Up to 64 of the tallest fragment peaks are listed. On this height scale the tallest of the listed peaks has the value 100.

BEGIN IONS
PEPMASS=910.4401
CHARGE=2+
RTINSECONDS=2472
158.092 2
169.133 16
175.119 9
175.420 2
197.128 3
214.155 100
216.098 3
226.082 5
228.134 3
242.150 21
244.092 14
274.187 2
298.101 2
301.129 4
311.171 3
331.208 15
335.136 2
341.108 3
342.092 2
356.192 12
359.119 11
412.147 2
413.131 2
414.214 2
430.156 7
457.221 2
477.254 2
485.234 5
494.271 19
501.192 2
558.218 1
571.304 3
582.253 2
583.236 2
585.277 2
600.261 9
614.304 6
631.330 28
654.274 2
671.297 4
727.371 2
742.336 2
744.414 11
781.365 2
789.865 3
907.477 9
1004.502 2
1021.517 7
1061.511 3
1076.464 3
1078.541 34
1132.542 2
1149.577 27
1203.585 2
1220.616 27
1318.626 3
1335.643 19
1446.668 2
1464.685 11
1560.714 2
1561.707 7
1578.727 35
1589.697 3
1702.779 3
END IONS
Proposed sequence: (+57.02)-AINEDAAGNYIHYGVR
Probability: 55%
Competing matches: anything else (confidence 45%)
Observed mass: 1818.866 Da
Ion assignments:
m/z 158.092: y1-NH3
m/z 175.119: y1
m/z 214.155: a2
m/z 216.098: internal NE-CO
m/z 226.082: internal NE-H2O
m/z 228.134: internal IN
m/z 242.150: b2
m/z 244.092: internal NE
m/z 274.187: y2
m/z 301.129: internal HY
m/z 331.208: y3
m/z 335.136: internal GNY
m/z 341.108: internal NED-H2O
m/z 356.192: b3
m/z 359.119: internal NED
m/z 414.214: internal YIH
m/z 430.156: internal NEDA
m/z 457.221: internal HYGV
m/z 485.234: b4
m/z 494.271: y4
m/z 582.253: b5-H2O
m/z 583.236: b5-NH3
m/z 600.261: b5
m/z 614.304: y5-NH3
m/z 631.330: y5
m/z 654.274: b6-NH3
m/z 671.297: b6
m/z 742.336: b7
m/z 744.414: y6
m/z 789.865: y14 2+
m/z 907.477: y7
m/z 1004.502: y8-NH3
m/z 1021.517: y8
m/z 1061.511: y9-NH3
m/z 1076.464: b10
m/z 1078.541: y9
m/z 1132.542: y10-NH3
m/z 1149.577: y10
m/z 1203.585: y11-NH3
m/z 1220.616: y11
m/z 1318.626: y12-NH3
m/z 1335.643: y12
m/z 1446.668: y13-H2O
m/z 1464.685: y13
m/z 1560.714: y14-H2O
m/z 1561.707: y14-NH3
m/z 1578.727: y14

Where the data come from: Derived from Escherichia coli. The digestion used trypsin. MS2 spectra: HCD, acquired on Q Exactive.